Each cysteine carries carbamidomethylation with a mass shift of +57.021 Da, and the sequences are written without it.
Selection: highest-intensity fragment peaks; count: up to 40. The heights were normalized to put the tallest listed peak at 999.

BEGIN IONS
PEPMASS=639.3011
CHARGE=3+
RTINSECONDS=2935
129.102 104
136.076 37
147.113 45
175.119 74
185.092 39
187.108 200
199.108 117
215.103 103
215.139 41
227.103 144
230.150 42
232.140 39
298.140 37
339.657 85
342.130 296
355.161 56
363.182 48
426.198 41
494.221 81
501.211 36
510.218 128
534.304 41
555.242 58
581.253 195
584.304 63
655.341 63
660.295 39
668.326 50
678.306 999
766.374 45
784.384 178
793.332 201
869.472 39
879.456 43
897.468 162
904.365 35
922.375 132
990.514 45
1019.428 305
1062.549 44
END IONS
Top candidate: TKGPAEAELPEDPSMMGR, 0.99
Elemental formula: C79H130N22O29S2
Monoisotopic mass: 1914.8815 Da
Precursor mass error: -0.0 ppm
Matched intensity: 83%
Backbone bonds with an ion: 13 of 17
Protein: Potassium voltage-gated channel subfamily KQT member 2 (KCNQ2, O43526)
Protein's organism: Homo sapiens
Neutral mass: 1914.881 Da
Order taken from the database: T1-K2, G3-E6
Peaks accounted for:
678.306	y6
1019.428	y9
342.130	internal-PED
793.332	y7
581.253	y5
784.384	b8
897.468	b9
227.103	internal-PE
922.375	y8
510.218	y9^2
199.108	internal-PE-CO
339.657	y6^2
494.221	y4
175.119	y1
584.304	b6
655.341	b7
355.161	internal-GPAE
668.326	b13^2
363.182	y3
766.374	b8-H2O
879.456	b9-H2O
230.150	b2
869.472	a9
660.295	y6-H2O
232.140	y2
185.092	internal-PS
298.140	internal-PAE
501.211	y9-H2O^2
904.365	y8-H2O

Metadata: Species sampled: Homo sapiens. Sample details: clinical group: histologically normal; time: adult; material: frontal cortex; extract: basic reversed-phase peptide fractionation; method: basic reversed-phase fractionation, LTQ Orbitrap Elite; fraction: 20. Peptides were produced with trypsin as the protease. Fragmented by HCD.